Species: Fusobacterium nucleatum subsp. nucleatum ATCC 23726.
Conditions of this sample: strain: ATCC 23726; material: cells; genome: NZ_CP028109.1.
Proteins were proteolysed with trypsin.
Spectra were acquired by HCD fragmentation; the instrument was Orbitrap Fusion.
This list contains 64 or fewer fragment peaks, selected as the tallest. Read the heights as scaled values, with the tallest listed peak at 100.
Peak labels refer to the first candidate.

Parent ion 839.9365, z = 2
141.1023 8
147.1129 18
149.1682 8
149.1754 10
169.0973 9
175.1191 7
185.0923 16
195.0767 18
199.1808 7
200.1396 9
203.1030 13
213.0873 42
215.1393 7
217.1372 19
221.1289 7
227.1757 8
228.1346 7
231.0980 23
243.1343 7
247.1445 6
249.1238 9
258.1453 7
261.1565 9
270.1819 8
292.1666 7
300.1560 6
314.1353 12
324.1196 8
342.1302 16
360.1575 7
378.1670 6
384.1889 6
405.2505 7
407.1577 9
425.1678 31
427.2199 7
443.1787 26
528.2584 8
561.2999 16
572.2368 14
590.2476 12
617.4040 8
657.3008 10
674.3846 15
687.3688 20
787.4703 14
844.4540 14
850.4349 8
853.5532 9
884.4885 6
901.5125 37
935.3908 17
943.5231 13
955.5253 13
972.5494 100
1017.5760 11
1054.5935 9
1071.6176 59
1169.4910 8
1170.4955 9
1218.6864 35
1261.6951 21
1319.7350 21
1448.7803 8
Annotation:
  147.1129 y1+
  199.1808 int(II-CO)
  200.1396 int(NI-CO)
  203.1030 a2+
  213.0873 b2-H2O+
  221.1289 int(TF-CO)
  227.1757 int(II)
  228.1346 int(NI)
  231.0980 b2+
  247.1445 int(FV)
  249.1238 int(TF)
  258.1453 y2-H2O+
  342.1302 b3-H2O+
  360.1575 int(ETF-H2O)
  378.1670 int(ETF)
  443.1787 b4-H2O+
  561.2999 y4+
  590.2476 b5-H2O+
  674.3846 y5+
  787.4703 y6+
  884.4885 y7-NH3+
  901.5125 y7+
  955.5253 y8-NH3+
  972.5494 y8+
  1054.5935 y9-NH3+
  1071.6176 y9+
  1218.6864 y10+
  1319.7350 y11+
  1448.7803 y12+
Call: ETETFVANIIREEK (confidence 99%)
Mods: none
Elemental formula: C73H119N19O26
Calculated monoisotopic mass: 1677.8574 Da
Matched intensity: 59%
Bonds covered: 10 of 13
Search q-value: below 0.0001
Protein match: Tex-like protein N-terminal domain protein (HMPREF0397_1448, D5RE13)
Protein positions: 388-401
Organism: Fusobacterium nucleatum